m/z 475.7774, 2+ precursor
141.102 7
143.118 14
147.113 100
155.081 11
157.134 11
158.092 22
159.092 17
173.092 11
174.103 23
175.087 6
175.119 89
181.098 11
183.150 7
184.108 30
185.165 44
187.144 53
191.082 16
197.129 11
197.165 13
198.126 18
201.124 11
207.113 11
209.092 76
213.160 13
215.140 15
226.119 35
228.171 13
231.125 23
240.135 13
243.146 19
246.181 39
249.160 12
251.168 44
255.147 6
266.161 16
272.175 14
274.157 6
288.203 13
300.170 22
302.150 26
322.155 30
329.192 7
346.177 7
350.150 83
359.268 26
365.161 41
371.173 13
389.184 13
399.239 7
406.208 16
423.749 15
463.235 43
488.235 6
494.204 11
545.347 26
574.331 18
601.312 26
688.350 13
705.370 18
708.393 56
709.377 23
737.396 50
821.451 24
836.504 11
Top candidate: NKYWLVK
Confidence: confident
Calculated mass: 949.5385 Da
Precursor mass error: +1.8 ppm
Intensity explained: 26%
Organism: Equus caballus
Measured neutral mass: 949.540 Da
Assigned peaks:
147.11 y1
246.18 y2
359.27 y3
545.35 y4
836.50 y6
243.15 b2
406.21 b3
705.37 b5
228.17 y2-18
226.12 b2-17
389.18 b3-17
688.35 b5-17
399.24 WLV internal
463.24 YWL internal
159.09 W immonium

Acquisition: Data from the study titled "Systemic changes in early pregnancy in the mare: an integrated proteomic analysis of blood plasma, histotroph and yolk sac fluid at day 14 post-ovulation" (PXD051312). Sample species: Equus caballus. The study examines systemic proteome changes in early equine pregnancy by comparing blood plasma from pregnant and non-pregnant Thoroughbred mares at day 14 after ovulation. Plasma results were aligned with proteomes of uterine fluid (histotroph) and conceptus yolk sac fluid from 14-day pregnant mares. Protease: trypsin. Fragmentation technique: HCD.